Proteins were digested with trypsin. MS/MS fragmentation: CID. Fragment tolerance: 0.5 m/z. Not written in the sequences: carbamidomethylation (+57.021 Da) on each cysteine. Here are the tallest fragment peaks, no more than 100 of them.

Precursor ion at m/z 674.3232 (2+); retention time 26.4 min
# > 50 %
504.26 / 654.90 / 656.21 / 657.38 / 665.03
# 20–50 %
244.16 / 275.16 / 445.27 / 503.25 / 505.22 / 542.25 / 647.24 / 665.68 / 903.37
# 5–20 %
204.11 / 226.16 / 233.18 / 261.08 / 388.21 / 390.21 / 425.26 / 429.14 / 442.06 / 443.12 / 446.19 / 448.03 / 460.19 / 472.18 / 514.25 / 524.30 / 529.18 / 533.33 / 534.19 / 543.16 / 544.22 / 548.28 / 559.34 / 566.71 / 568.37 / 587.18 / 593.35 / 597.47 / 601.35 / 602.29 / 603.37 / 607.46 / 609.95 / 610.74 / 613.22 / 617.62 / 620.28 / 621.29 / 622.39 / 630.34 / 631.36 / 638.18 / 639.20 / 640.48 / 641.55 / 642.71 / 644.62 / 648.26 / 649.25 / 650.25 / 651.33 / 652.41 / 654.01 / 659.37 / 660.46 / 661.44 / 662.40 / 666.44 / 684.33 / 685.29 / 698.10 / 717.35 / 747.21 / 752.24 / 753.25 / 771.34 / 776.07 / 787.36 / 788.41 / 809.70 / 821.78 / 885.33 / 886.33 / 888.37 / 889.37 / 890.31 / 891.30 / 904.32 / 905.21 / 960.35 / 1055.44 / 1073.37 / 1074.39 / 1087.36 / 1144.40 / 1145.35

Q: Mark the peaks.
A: [(204.11, "y2 +GK"), (275.16, "y3 +A"), (388.21, "y4 +I"), (445.27, "y5 +G"), (544.22, "y6 +V"), (659.37, "y7 +D"), (787.36, "y8 +Q"), (888.37, "y9 +T"), (566.71, "y11(2+) +DE"), (460.19, "b5"), (903.37, "b9"), (960.35, "b10 +G"), (1073.37, "b11 +I"), (1144.40, "b12 +A"), (442.06, "b5-H2O"), (885.33, "b9-H2O"), (1055.44, "b11-H2O"), (665.03, "precursor-H2O(2+)"), (446.19, "y5 iso1"), (660.46, "y7 iso1"), (788.41, "y8 iso1"), (904.32, "b9 iso1"), (1074.39, "b11 iso1"), (1145.35, "b12 iso1")]

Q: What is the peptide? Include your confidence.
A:
  GASDETQDVGIAGK: almost certain